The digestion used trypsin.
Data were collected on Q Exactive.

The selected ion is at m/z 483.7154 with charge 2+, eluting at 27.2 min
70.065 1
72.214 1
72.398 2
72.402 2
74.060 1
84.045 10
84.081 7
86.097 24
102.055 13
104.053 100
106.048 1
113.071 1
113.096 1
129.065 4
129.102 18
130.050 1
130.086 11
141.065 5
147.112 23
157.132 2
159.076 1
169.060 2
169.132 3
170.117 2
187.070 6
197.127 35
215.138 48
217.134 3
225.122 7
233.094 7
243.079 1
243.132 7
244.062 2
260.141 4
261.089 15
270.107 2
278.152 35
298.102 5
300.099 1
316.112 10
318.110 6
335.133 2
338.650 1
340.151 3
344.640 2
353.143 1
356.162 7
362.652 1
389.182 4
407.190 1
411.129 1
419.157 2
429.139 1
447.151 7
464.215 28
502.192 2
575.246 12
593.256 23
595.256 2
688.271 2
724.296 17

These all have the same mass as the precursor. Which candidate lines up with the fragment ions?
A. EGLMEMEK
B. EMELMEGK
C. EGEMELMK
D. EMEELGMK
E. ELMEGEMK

(E)
Matches among the b and y ions: 3 for A, 3 for B, 5 for C, 3 for D and 8 for E.

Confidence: confident, 99%
Peak identities:
imm. E-H2O: 84.05
imm. K-NH3: 84.08
imm. L/I: 86.10
a1: 102.06
imm. M: 104.05
y1-H2O: 129.10
y1-NH3: 130.09
y1: 147.11
internal EG-CO: 159.08
internal EG-H2O: 169.06
internal EG: 187.07
a2: 215.14
b2-H2O: 225.12
internal ME-CO: 233.09
internal ME-H2O: 243.08
b2: 243.13
y2-H2O: 260.14
internal ME: 261.09
y2: 278.15
internal EGE-H2O: 298.10
internal MEG-H2O: 300.10
internal EGE: 316.11
internal MEG: 318.11
b3-H2O: 356.16
y6++: 362.65
y3-H2O: 389.18
y3: 407.19
internal MEGE: 447.15
y4: 464.22
y5-H2O: 575.25
y5: 593.26
y6: 724.30